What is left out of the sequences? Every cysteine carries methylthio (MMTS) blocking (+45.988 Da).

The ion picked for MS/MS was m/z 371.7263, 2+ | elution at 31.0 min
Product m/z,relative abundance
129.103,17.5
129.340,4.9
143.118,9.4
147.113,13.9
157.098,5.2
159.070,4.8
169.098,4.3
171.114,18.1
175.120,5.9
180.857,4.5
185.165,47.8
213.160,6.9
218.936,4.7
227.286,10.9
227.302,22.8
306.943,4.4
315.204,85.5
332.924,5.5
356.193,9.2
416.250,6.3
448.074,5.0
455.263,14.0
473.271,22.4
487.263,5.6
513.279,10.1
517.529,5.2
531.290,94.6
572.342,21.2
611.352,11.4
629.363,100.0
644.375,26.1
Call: IGVGTPAK
Match confidence: firm
Alternatives: none
Modifications: none
Monoisotopic mass: 741.4385 Da
Precursor mass error: -0.6 ppm
Bonds covered: 6 of 7
Observed mass: 741.438 Da
Order not shown by the fragments: P6-A7
Peak annotations: 147.113 -> y1, 315.204 -> y3, 416.250 -> y4, 473.271 -> y5, 572.342 -> y6, 629.363 -> y7, 171.114 -> b2, 129.103 -> y1-H2O, 455.263 -> y5-H2O, 611.352 -> y7-H2O, 143.118 -> a2, 157.098 -> GV internal, 169.098 -> PA internal

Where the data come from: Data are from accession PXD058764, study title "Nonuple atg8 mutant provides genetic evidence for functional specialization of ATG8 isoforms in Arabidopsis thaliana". This sample is of Arabidopsis thaliana origin. Proteolysis: trypsin. Which instrument and fragmentation? Orbitrap Exploris 480 and HCD.